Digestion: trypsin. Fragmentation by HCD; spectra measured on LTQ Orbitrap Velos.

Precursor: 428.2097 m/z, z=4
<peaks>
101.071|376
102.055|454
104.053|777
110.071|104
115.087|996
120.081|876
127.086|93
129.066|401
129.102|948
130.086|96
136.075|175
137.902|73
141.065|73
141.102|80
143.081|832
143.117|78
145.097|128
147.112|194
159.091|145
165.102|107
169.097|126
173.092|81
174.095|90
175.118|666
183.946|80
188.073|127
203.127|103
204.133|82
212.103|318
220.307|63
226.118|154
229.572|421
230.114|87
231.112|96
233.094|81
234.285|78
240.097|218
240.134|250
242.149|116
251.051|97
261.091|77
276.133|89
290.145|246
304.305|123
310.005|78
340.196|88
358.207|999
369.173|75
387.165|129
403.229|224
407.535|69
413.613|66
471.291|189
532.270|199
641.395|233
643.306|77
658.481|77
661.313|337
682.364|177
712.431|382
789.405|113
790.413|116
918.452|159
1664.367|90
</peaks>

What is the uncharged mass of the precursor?
1708.810 Da; that is (m/z − 1.00728) times 4.

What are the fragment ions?
y1 175.12
y2 290.15
y3 403.23
y4 532.27
y5 661.31
y6 789.41
y7 918.45
b2 261.09
y5-H2O 643.31
a2 233.09
imm(Q) 101.07
imm(E) 102.06
imm(M) 104.05
imm(F) 120.08
y6+i 790.41

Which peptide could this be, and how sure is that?
1) MEQFQKEKEELDR (prob. 99%)

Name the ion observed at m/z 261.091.
The signal at m/z 261.091 is annotated b2: the first 2 residues (ME), charge 1+.

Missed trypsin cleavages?
n = 2; after K6 and K8.